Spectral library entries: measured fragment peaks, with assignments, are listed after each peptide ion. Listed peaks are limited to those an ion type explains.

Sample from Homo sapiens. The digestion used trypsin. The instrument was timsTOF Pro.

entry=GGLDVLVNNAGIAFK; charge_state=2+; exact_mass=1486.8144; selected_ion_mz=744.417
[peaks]
m/z:933.515 | intensity:100 | annotation:y9
m/z:834.448 | intensity:77 | annotation:y8
m/z:1046.598 | intensity:70 | annotation:y10
m/z:442.231 | intensity:45 | annotation:b5
m/z:555.314 | intensity:35 | annotation:b6
m/z:343.162 | intensity:33 | annotation:b4
m/z:414.236 | intensity:30 | annotation:a5
m/z:535.324 | intensity:24 | annotation:y5
m/z:365.220 | intensity:21 | annotation:y3
m/z:720.406 | intensity:17 | annotation:y7
m/z:527.317 | intensity:16 | annotation:a6
m/z:654.383 | intensity:13 | annotation:b7
m/z:606.360 | intensity:12 | annotation:y6
m/z:1145.667 | intensity:10 | annotation:y11
m/z:424.219 | intensity:10 | annotation:b5-18
m/z:328.189 | intensity:6 | annotation:int LDV
m/z:478.300 | intensity:5 | annotation:y4
m/z:1261.693 | intensity:5 | annotation:y12 M+1
m/z:916.487 | intensity:5 | annotation:y9-17
m/z:817.421 | intensity:5 | annotation:y8-17
m/z:1260.700 | intensity:5 | annotation:y12
m/z:1029.570 | intensity:4 | annotation:y10-17
m/z:537.304 | intensity:4 | annotation:b6-18
m/z:294.186 | intensity:3 | annotation:y2
m/z:229.119 | intensity:3 | annotation:int LD
Estimated confidence: very strong

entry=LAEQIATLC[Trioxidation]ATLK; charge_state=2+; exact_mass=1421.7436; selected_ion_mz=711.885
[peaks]
m/z:361.244 | intensity:100 | annotation:y3
m/z:868.445 | intensity:76 | annotation:y8
m/z:583.277 | intensity:74 | annotation:y5
m/z:442.230 | intensity:72 | annotation:b4
m/z:797.405 | intensity:60 | annotation:y7
m/z:555.315 | intensity:53 | annotation:b5
m/z:696.359 | intensity:40 | annotation:y6
m/z:432.283 | intensity:31 | annotation:y4
m/z:626.347 | intensity:25 | annotation:b6
m/z:981.525 | intensity:24 | annotation:y9
m/z:314.171 | intensity:24 | annotation:b3
m/z:329.145 | intensity:20 | annotation:int AEQ
m/z:840.484 | intensity:17 | annotation:b8
m/z:565.265 | intensity:17 | annotation:y5-18
m/z:527.318 | intensity:16 | annotation:a5
m/z:260.198 | intensity:16 | annotation:y2
m/z:850.435 | intensity:16 | annotation:y8-18
m/z:709.385 | intensity:14 | annotation:b7-18
m/z:727.398 | intensity:14 | annotation:b7
m/z:822.471 | intensity:13 | annotation:b8-18
m/z:258.110 | intensity:11 | annotation:int EQ
m/z:537.305 | intensity:11 | annotation:b5-18
m/z:538.291 | intensity:11 | annotation:b5-17
m/z:779.399 | intensity:10 | annotation:y7-18
m/z:437.174 | intensity:9 | annotation:int ATLC[Trioxidation]
m/z:702.877 | intensity:8 | annotation:p-18^2+
m/z:1109.590 | intensity:8 | annotation:y10
m/z:1091.570 | intensity:8 | annotation:y10-18
m/z:324.089 | intensity:6 | annotation:int C[Trioxidation]AT
m/z:424.222 | intensity:6 | annotation:b4-18
m/z:1146.548 | intensity:6 | annotation:b11-17
m/z:425.205 | intensity:6 | annotation:b4-17
m/z:598.358 | intensity:5 | annotation:a6
Estimated confidence: strong

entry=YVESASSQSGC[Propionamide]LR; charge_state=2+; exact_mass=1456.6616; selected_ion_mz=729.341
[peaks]
m/z:908.423 | intensity:100 | annotation:y8
m/z:606.303 | intensity:95 | annotation:y5
m/z:1195.538 | intensity:89 | annotation:y11
m/z:1066.494 | intensity:85 | annotation:y10
m/z:821.393 | intensity:74 | annotation:y7
m/z:979.464 | intensity:53 | annotation:y9
m/z:392.182 | intensity:34 | annotation:b3
m/z:734.362 | intensity:34 | annotation:y6
m/z:263.141 | intensity:28 | annotation:b2
m/z:235.145 | intensity:27 | annotation:a2
m/z:519.274 | intensity:25 | annotation:y4
m/z:532.240 | intensity:25 | annotation:b5-18
m/z:598.274 | intensity:22 | annotation:y11^2+
m/z:461.204 | intensity:15 | annotation:b4-18
m/z:479.219 | intensity:9 | annotation:b4
m/z:462.248 | intensity:8 | annotation:y3
m/z:637.289 | intensity:7 | annotation:b6
m/z:804.370 | intensity:5 | annotation:y7-17
m/z:589.757 | intensity:5 | annotation:y11-17^2+
m/z:375.153 | intensity:5 | annotation:int ESAS
m/z:533.749 | intensity:5 | annotation:y10^2+
Estimated confidence: very strong